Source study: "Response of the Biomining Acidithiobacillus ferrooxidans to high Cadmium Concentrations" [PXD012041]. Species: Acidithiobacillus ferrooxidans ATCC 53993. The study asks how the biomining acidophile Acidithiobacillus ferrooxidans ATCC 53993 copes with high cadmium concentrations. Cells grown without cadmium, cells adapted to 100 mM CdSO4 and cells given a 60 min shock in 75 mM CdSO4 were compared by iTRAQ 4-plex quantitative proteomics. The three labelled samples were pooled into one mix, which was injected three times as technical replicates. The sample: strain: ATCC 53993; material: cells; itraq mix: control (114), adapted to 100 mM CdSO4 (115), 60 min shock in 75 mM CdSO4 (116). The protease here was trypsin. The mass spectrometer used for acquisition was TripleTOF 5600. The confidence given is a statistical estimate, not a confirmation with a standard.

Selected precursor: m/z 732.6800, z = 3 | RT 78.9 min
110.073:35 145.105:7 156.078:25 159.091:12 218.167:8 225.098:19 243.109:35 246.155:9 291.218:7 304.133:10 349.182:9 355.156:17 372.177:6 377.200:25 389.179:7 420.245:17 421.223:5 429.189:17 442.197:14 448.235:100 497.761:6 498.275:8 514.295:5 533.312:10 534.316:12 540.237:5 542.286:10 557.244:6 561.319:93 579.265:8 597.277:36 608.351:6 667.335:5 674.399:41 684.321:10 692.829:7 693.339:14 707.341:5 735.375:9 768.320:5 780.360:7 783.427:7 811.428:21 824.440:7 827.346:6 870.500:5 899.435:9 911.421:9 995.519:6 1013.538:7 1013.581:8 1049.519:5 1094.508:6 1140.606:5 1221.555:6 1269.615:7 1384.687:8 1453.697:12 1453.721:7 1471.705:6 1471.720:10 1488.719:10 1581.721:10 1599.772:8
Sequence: (+144.10)-TMAILHSNAGEDSQPAWSH
Est. probability: 99%
Modified residues: an iTRAQ 4-plex tag on the N-terminus
Theoretical neutral mass: 2195.0188 Da
Precursor error: -0.3 ppm
Share of listed intensity explained: 65%
From protein: Tol-Pal system protein TolB (tolB, A0A179BJ49)
Protein positions: 405-423
Organism: Acidithiobacillus ferrooxidans
Neutral mass: 2195.018 Da
Stretches of unproven order: H6-A9, P15-A16
Interpreted peaks:
110.073 35 H immonium
145.105 7 ?
156.078 25 y1
159.091 12 W immonium
218.167 8 ?
225.098 19 y2-H2O
243.109 35 y2
246.155 9 b1
291.218 7 ?
304.133 10 ?
349.182 9 ?
355.156 17 ?
372.177 6 ?
377.200 25 b2
389.179 7 ?
420.245 17 a3
421.223 5 ?
429.189 17 y3
442.197 14 ?
448.235 100 b3
497.761 6 b8-H2O++
498.275 8 ?
514.295 5 ?
533.312 10 ?
534.316 12 ?
540.237 5 ?
542.286 10 b9++
557.244 6 y10++
561.319 93 b4
579.265 8 y5-H2O
597.277 36 y5
608.351 6 ?
667.335 5 ?
674.399 41 b5
684.321 10 b12-NH3++
692.829 7 b12++
693.339 14 ?
707.341 5 ?
735.375 9 ?
768.320 5 ?
780.360 7 ?
783.427 7 ?
811.428 21 ?
824.440 7 ?
827.346 6 ?
870.500 5 ?
899.435 9 ?
911.421 9 ?
995.519 6 b8-NH3
1013.538 7 ?
1013.581 8 ?
1049.519 5 ?
1094.508 6 ?
1140.606 5 b10
1221.555 6 ?
1269.615 7 b11
1384.687 8 b12
1453.697 12 b13-H2O
1453.721 7 ?
1471.705 6 b13
1471.720 10 ?
1488.719 10 ?
1581.721 10 b14-H2O
1599.772 8 b14